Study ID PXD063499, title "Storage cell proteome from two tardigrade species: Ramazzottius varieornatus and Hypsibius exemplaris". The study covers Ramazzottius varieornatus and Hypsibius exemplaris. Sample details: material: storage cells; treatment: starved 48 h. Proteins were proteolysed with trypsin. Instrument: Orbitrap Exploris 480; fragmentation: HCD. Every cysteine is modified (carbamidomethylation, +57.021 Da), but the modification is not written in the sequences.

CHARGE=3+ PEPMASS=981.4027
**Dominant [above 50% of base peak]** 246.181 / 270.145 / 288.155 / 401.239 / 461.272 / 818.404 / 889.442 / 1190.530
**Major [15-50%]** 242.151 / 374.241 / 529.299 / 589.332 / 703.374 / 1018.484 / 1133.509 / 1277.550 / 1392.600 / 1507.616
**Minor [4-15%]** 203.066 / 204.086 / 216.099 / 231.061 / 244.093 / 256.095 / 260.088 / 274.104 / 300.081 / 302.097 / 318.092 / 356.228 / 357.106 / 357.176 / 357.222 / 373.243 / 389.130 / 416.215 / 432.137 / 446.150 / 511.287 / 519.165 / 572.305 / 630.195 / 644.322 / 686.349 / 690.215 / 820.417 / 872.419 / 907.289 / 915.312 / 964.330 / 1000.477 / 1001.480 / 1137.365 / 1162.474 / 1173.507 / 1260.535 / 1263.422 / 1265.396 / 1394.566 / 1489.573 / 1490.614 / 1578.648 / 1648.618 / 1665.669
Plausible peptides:
1) SSILQDSDNSDDSADDSGDEADNQSQVK (99%)
PTMs: none; Formula: C112H176N34O59; Calculated monoisotopic mass: 2941.1817 Da; Share of listed intensity explained: 89%; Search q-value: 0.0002; From protein: UPAR/Ly6 domain-containing protein (RvY_17108-1, A0A1D1W1V6); Residues: 590-617; Taxon: Ramazzottius varieornatus; Neutral mass: 2941.186 Da; Order not fixed by the main ion series: S1-I3, S7-D11, D12-S13, V27-K28
Peaks accounted for: 246.181 -> y2, 374.241 -> y3, 461.272 -> y4, 589.332 -> y5, 703.374 -> y6, 818.404 -> y7, 889.442 -> y8, 1018.484 -> y9, 1133.509 -> y10, 1190.530 -> y11, 1277.550 -> y12, 1392.600 -> y13, 1507.616 -> y14, 1578.648 -> y15, 288.155 -> b3, 401.239 -> b4, 529.299 -> b5, 644.322 -> b6, 1162.474 -> b11, 356.228 -> y3-H2O, 572.305 -> y5-NH3, 686.349 -> y6-NH3, 872.419 -> y8-NH3, 1000.477 -> y9-H2O, 1173.507 -> y11-NH3, 1260.535 -> y12-NH3, 270.145 -> b3-H2O, 511.287 -> b5-H2O, 1648.618 -> b16-NH3, 373.243 -> a4, 203.066 -> int DS, 216.099 -> int QS, 231.061 -> int DD, 242.151 -> int LQ, 244.093 -> int QD, 256.095 -> int DSA-H2O, 260.088 -> int DSG, 274.104 -> int DSA, 300.081 -> int DSD-H2O, 302.097 -> int ADD, 318.092 -> int DSD, 357.176 -> int LQD, 389.130 -> int DDSA, 432.137 -> int DSDN, 446.150 -> int QDSD